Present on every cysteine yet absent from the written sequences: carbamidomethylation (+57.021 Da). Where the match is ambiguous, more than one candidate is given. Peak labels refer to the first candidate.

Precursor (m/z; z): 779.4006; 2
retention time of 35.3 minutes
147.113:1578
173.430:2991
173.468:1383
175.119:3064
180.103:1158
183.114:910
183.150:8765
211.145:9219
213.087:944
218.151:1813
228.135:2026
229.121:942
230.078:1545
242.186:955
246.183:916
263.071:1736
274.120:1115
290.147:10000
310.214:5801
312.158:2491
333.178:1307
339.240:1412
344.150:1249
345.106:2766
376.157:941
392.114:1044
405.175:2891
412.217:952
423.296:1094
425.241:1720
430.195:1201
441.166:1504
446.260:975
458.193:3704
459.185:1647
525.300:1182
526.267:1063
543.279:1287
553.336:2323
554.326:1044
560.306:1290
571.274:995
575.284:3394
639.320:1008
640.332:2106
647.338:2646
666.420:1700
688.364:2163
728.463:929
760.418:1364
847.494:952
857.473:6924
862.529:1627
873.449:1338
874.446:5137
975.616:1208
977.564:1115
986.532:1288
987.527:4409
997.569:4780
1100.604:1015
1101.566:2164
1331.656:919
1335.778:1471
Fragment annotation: y1 +R 175.119, y2 +D 290.147, y3 +N(deam) 405.175, y5 +GI 575.284, y6 +I 688.364, y7 +W 874.446, y8 +I 987.527, y9 +I 1100.604, b2 +IN 228.135, b4 +DD 458.193, b5 +I 571.274, b4-NH3 441.166, a4 430.195, a5 543.279, internal-NDD 345.106
Peptide matches:
1. INDDIIWIGIN(deam)DR (prob. 99%)
Modifications: deamidation on N11
Mass error: +2.0 ppm
Intensity explained: 32%
Bonds covered: 9 of 12
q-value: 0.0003
Measured neutral mass: 1556.787 Da

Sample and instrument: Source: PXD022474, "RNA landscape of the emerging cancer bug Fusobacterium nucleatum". Species of origin: Fusobacterium nucleatum subsp. nucleatum ATCC 23726. Sample details: strain: ATCC 23726. The proteins underwent trypsin digestion. The measurements used Orbitrap Fusion as the mass spectrometer and HCD for fragmentation.